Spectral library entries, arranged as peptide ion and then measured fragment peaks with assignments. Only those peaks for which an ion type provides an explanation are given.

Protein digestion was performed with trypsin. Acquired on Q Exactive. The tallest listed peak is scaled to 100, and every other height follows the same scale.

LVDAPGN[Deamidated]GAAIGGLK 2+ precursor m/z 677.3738
185.164	54	a2+
213.159	28	b2+
286.137	2	int(VDA)
328.185	80	b3+
371.226	8	a4+
374.238	13	y4+
399.221	11	b4+
478.261	59	y11++
487.319	2	y5+
686.417	24	y8+
801.442	15	y9+
858.465	21	y10+
955.516	100	y11+
1141.579	24	y13+
Assignment confidence: 0.99